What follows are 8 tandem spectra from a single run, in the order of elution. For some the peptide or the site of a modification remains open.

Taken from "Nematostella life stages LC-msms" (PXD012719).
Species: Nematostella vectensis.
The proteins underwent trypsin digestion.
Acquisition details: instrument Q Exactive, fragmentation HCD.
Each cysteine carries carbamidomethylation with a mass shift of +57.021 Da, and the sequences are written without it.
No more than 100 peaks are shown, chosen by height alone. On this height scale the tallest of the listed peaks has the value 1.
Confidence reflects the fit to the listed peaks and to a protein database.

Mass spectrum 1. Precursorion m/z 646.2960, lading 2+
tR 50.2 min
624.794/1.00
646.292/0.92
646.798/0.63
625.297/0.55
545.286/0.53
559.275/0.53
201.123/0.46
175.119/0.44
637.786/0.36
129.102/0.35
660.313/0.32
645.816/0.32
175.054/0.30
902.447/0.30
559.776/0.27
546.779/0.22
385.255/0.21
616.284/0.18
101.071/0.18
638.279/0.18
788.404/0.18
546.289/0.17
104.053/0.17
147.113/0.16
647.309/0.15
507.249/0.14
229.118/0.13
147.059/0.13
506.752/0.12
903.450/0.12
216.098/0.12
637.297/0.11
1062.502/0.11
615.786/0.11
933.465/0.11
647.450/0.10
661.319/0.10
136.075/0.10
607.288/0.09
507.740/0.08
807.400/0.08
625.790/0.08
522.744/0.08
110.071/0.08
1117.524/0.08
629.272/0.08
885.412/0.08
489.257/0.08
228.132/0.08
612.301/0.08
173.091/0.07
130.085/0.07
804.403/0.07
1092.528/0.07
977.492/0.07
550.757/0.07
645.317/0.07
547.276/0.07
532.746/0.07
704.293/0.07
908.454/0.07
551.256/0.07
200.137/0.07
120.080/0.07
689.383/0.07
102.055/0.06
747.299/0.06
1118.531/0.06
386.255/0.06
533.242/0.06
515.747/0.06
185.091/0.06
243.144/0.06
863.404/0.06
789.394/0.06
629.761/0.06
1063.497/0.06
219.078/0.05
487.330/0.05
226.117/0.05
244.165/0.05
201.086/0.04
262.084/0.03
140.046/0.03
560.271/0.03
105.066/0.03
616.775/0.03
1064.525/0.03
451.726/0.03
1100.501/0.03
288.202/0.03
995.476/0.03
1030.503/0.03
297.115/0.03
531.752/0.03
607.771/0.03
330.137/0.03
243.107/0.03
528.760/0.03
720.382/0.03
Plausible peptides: {"[Carbamyl]-M[Oxidation]AQNKDCPIR": "probable, 85%"}
What each peak is:
imm Q	101.071
imm M	104.053
y1	175.119
b2	262.084
y2	288.202
y3	385.255
y3 13C	386.255
y7++	451.726
y8-H2O++	506.752
y8-NH3++	507.249
y4	545.286
y4 13C	546.289
precursor-H2O++	637.297
precursor-NH3++	637.786
precursor++	646.292
precursor++ 13C	646.798
y5	660.313
y5 13C	661.319
b6	747.299
y6	788.404
y7-NH3	885.412
y7	902.447
y7 13C	903.450
y8	1030.503

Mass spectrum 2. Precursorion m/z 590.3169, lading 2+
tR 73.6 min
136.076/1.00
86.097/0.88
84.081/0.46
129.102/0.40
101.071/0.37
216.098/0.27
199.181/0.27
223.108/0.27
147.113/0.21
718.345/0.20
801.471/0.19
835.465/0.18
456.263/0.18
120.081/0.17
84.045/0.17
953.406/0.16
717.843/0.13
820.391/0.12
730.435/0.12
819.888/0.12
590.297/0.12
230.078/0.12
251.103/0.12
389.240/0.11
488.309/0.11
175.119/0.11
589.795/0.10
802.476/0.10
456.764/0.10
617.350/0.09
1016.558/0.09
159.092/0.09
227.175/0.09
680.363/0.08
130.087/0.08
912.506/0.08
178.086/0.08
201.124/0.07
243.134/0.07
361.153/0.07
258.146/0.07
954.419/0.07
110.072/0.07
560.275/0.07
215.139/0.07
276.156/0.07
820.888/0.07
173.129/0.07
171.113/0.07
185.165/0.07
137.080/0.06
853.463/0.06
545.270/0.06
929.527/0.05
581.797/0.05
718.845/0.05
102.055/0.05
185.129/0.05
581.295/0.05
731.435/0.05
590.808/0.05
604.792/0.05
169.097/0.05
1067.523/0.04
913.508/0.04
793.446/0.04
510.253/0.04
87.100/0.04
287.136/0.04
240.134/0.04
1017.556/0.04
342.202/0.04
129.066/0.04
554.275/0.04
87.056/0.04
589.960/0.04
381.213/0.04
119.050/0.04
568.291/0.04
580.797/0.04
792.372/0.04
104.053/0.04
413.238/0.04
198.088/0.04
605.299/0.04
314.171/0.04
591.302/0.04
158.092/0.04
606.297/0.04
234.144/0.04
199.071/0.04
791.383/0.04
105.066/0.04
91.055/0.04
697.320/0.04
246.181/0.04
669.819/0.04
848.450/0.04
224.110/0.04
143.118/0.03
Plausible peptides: {"YSQALEVLEK": "confident, 99%"}
What each peak is:
imm E-H2O	84.045
imm K-NH3	84.081
imm L/I	86.097
imm L/I 13C	87.100
imm Q	101.071
imm E	102.055
y1-H2O	129.102
y1-NH3	130.087
imm Y	136.076
imm Y 13C	137.080
y1	147.113
internal AL	185.129
internal SQ-H2O	198.088
internal LE-CO	215.139
internal SQ	216.098
a2	223.108
a2 13C	224.110
internal LE	243.134
b2	251.103
y2-H2O	258.146
y2	276.156
internal SQA	287.136
internal ALE	314.171
internal LEV	342.202
b3-H2O	361.153
y3	389.240
internal ALEV	413.238
y8-H2O++	456.263
y8-H2O++ 13C	456.764
y4	488.309
b5-H2O	545.270
y5	617.350
y6	730.435
y6 13C	731.435
y7	801.471
y7 13C	802.476
y8-NH3	912.506
y8-NH3 13C	913.508
y8	929.527
y9	1016.558
y9 13C	1017.556

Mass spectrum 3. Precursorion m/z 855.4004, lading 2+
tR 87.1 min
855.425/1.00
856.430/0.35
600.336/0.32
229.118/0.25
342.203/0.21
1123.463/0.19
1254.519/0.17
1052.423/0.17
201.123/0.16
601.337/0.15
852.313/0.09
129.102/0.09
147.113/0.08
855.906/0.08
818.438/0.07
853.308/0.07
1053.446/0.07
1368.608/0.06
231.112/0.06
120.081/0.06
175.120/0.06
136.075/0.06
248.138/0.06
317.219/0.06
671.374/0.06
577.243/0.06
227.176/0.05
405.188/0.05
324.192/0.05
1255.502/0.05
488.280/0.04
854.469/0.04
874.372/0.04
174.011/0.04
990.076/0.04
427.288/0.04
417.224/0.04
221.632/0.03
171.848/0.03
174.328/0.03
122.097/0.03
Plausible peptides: {"EVIIMATVCDACGNR with an M+1 precursor": "confident, 99%"}
What each peak is:
y1	175.120
a2	201.123
internal II	227.176
b2	229.118
b3-H2O	324.192
b3	342.203
y5	577.243
y7	852.313
y9	1052.423
y10	1123.463
y11	1254.519

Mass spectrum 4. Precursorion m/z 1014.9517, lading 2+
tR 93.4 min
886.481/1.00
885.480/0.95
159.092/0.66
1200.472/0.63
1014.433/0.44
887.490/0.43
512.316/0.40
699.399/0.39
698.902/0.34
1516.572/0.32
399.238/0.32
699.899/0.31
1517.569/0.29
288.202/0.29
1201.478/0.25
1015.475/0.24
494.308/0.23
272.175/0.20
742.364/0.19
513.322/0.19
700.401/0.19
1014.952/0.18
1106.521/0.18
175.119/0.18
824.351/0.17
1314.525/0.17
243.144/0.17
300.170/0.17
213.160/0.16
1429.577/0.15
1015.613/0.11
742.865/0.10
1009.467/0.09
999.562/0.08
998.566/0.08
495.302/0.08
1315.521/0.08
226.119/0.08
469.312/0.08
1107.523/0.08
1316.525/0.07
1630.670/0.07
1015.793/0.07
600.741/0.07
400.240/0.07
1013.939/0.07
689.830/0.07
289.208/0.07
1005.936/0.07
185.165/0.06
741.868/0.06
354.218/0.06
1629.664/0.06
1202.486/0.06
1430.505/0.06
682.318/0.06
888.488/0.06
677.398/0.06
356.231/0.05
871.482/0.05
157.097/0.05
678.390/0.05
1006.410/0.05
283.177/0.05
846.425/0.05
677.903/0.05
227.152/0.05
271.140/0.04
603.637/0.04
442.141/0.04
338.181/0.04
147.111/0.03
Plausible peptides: {"VLWLSDNPCCTTENYR with an M+1 precursor": "confident, 99%"}
What each peak is:
imm W	159.092
y1	175.119
a2	185.165
b2	213.160
y2	338.181
b3	399.238
b3 13C	400.240
b4-H2O	494.308
b4	512.316
b4 13C	513.322
y9++	600.741
y5	682.318
precursor-NH3++	1005.936
y9	1200.472
y9 13C	1201.478
y9 13C2	1202.486
y10	1314.525
y10 13C	1315.521
y10 13C2	1316.525
y12	1516.572
y12 13C	1517.569
y13	1629.664
y13 13C	1630.670

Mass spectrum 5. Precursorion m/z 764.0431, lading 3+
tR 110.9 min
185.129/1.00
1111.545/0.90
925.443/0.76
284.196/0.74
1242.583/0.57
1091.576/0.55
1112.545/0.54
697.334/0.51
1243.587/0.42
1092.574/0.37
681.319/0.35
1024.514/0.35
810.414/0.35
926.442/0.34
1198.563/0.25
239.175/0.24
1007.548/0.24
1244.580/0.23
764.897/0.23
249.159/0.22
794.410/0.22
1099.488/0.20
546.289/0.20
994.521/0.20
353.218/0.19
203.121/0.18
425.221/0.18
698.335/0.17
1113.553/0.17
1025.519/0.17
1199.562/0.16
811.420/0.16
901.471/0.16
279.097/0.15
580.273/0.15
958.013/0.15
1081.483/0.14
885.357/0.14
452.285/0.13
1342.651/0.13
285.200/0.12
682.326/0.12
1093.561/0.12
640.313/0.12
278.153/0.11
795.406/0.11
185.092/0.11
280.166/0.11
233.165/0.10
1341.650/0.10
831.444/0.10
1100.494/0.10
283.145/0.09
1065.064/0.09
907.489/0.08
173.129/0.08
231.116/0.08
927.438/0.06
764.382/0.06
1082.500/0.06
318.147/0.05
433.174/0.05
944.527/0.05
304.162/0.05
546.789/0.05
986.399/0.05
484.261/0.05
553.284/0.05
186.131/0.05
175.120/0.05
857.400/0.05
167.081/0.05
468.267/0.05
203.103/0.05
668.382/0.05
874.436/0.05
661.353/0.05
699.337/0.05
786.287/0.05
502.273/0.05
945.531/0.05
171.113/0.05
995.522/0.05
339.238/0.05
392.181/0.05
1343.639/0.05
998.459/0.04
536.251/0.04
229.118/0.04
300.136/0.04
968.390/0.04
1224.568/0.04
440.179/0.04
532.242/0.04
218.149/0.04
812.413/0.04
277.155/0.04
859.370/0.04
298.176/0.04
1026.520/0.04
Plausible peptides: {"TTDSDEHVTLVPSLLTFEER with an M+1 precursor": "confident, 99%"}
What each peak is:
y1	175.120
b2-H2O	185.092
b2	203.103
internal PSL-H2O	280.166
internal PSL	298.176
y2	304.162
y9++	546.289
y9++ 13C	546.789
y4	580.273
y5	681.319
y5 13C	682.326
b7	786.287
y6	794.410
y6 13C	795.406
b8	885.357
y7	907.489
b9-H2O	968.390
b9	986.399
y8	994.521
y8 13C	995.522
b10-H2O	1081.483
y9	1091.576
y9 13C	1092.574
b10	1099.488
b10 13C	1100.494
b11	1198.563
b11 13C	1199.562

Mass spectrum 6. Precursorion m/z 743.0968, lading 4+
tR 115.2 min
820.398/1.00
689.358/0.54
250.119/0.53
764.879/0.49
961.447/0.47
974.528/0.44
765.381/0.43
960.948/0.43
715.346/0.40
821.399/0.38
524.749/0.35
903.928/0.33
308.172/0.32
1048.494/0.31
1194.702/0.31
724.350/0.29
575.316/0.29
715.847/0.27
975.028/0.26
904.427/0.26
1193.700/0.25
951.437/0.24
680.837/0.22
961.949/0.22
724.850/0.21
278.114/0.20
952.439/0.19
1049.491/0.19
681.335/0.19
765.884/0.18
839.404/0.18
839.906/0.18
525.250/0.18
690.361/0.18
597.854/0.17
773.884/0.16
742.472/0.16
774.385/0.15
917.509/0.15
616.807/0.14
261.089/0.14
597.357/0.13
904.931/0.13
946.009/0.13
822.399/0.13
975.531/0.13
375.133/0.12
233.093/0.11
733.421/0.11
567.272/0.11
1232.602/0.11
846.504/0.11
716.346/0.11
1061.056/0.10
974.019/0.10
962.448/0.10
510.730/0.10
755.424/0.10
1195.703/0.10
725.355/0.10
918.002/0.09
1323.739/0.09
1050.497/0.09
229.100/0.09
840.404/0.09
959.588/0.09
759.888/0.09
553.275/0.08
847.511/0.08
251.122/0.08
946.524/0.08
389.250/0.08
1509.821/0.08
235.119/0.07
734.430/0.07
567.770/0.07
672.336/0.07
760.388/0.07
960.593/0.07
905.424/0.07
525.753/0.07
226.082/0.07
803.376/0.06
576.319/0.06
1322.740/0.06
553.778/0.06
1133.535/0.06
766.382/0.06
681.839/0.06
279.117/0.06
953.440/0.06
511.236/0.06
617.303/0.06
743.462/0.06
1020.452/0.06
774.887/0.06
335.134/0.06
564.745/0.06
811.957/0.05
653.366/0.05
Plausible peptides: {"LGHPDEYAHLVQSVMENPMMNGETIR with an M+1 precursor": "confident, 99%"}
What each peak is:
internal PM	229.100
internal HP	235.119
internal ME	261.089
b3	308.172
internal MEN	375.133
y3	389.250
b9++	510.730
b9++ 13C	511.236
y9++	524.749
y9++ 13C	525.250
y9++ 13C2	525.753
b10++	567.272
b10++ 13C	567.770
y5	575.316
y5 13C	576.319
b11++	616.807
b11++ 13C	617.303
y6-NH3	672.336
b12++	680.837
b12++ 13C	681.335
b12++ 13C2	681.839
y6	689.358
y6 13C	690.361
b13-H2O++	715.346
b13-H2O++ 13C	715.847
b13-H2O++ 13C2	716.346
b13++	724.350
b13++ 13C	724.850
b13++ 13C2	725.355
b14-H2O++	764.879
b14-H2O++ 13C	765.381
b14-H2O++ 13C2	765.884
b14-H2O++ 13C3	766.382
b14++	773.884
b14++ 13C	774.385
b14++ 13C2	774.887
y7-NH3	803.376
y7	820.398
y7 13C	821.399
y7 13C2	822.399
b15++	839.404
b15++ 13C	839.906
b15++ 13C2	840.404
b16++	903.928
b16++ 13C	904.427
b16++ 13C2	904.931
y8	951.437
y8 13C	952.439
y8 13C2	953.440
b17++	960.948
b17++ 13C	961.447
b17++ 13C2	961.949
b17++ 13C3	962.448
b9	1020.452
y9	1048.494
y9 13C	1049.491
y9 13C2	1050.497
b10	1133.535
b11	1232.602

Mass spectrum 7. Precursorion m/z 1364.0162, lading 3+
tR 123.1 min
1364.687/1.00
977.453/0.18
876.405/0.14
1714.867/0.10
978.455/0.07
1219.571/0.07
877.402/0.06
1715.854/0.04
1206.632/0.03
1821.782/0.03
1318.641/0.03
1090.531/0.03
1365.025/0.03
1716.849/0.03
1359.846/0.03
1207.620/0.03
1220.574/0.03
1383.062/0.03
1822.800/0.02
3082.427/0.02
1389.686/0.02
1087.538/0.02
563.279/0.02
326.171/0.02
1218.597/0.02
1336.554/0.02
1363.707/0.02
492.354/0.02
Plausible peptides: {"FFIVDKPVEMPETELVNEGVTPVEAVEITPSESQNSK with an M+1 precursor": "probable, 85%"}
What each peak is:
internal PVE	326.171
y5	563.279
y8	876.405
y8 13C	877.402
y9	977.453
y9 13C	978.455
y10	1090.531
b10	1206.632
y11	1219.571
y11 13C	1220.574
y12	1318.641
y13	1389.686
y16	1714.867

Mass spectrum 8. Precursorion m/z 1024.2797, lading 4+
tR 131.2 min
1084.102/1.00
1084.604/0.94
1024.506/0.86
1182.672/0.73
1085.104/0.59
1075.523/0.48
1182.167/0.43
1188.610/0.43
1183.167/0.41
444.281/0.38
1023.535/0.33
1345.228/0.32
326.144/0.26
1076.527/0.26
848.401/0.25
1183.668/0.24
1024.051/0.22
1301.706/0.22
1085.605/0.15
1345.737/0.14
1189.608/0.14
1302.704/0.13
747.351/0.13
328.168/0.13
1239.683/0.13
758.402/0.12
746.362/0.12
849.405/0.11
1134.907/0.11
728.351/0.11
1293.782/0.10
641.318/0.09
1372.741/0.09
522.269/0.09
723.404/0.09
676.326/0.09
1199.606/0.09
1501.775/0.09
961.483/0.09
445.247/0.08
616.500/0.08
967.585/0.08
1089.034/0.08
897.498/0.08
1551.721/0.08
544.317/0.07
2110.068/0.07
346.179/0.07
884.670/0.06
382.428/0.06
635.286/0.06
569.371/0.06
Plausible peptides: {"LTMVVDVSCDIGNPNN[Deamidated]PVPFIENATTPTKPVDVLPLSK with an M+1 precursor": "likely, 70%", "LTMVVDVSCDIGNPN[Deamidated]NPVPFIENATTPTKPVDVLPLSK with an M+1 precursor": "unlikely, 15%"}
What each peak is, taking the likeliest candidate:
internal NPN	326.144
b3-H2O	328.168
b3	346.179
y4	444.281
b4	445.247
b5	544.317
b7	758.402
y9	967.585
y20++	1084.102
y20++ 13C	1084.604
y20++ 13C2	1085.104
y20++ 13C3	1085.605
y22++	1182.167
y22++ 13C	1182.672
y22++ 13C2	1183.167
y22++ 13C3	1183.668
y23++	1239.683
y12	1293.782
y25++	1345.228
y25++ 13C	1345.737